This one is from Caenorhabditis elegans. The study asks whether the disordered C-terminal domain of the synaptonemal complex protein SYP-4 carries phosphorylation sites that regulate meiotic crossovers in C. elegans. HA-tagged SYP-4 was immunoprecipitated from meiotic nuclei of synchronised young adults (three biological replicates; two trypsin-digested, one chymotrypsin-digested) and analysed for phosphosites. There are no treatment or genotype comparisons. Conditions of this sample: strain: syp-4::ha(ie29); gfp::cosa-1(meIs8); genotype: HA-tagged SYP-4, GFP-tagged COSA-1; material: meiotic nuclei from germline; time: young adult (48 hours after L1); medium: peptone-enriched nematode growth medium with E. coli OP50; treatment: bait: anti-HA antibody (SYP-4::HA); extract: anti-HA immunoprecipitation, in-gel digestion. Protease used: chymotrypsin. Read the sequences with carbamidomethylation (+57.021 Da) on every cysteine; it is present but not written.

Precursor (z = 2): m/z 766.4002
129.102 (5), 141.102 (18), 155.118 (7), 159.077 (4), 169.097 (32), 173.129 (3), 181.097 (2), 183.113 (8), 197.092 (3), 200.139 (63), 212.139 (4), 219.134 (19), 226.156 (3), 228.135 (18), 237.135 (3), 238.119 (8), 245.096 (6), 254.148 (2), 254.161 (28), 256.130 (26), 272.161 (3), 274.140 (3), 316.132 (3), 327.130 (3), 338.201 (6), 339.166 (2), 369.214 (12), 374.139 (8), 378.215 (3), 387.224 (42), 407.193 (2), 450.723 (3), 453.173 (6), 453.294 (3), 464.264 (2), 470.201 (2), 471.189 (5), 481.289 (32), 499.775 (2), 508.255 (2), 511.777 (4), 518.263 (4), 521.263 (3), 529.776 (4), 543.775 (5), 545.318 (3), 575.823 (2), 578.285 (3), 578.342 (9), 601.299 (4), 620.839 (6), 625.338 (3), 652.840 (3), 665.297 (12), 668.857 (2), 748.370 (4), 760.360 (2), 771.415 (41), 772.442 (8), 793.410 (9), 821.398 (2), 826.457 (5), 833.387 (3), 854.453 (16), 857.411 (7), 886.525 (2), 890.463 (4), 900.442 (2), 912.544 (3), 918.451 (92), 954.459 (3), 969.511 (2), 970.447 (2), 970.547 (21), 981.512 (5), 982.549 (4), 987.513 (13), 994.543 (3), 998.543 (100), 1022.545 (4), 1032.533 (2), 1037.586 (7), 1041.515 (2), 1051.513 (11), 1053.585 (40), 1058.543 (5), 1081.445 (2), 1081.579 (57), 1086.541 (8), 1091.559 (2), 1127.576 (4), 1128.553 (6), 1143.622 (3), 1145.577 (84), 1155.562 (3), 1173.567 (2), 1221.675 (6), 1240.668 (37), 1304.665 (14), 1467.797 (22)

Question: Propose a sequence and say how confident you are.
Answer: NLPRPPPPEM[Oxidation]PASL
Probability: 0.99

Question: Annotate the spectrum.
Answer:
- 219.134: y2
- 387.224: y4
- 760.360: y7
- 857.411: y8
- 954.459: y9
- 1051.513: y10
- 1304.665: y12
- 652.840: y12 2+
- 228.135: b2
- 481.289: b4
- 578.342: b5
- 772.442: b7
- 998.543: b9
- 499.775: b9 2+
- 1145.577: b10
- 272.161: y3-H2O
- 369.214: y4-H2O
- 793.410: y8-CH4SO
- 890.463: y9-CH4SO
- 987.513: y10-CH4SO
- 1143.622: y11-CH4SO
- 1240.668: y12-CH4SO
- 620.839: y12-CH4SO 2+
- 464.264: b4-NH3
- 378.215: b7-NH3 2+
- 981.512: b9-NH3
- 1081.579: b10-CH4SO
- 1127.576: b10-H2O
- 1128.553: b10-NH3
- 200.139: a2
- 453.294: a4
- 970.547: a9
- 238.119: PAS-H2O internal
- 256.130: PAS internal
- 316.132: M[Oxidation]PA internal
- 374.139: PEM[Oxidation] internal
- 471.189: PPEM[Oxidation] internal
- 518.263: PPPPE internal
- 545.318: PRPPP internal
- 665.297: PPPPEM[Oxidation] internal

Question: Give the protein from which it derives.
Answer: Phosphate carrier protein, mitochondrial (F01G4.6, P40614), residues 319 to 332 (not unique: other genes encoding it, 1).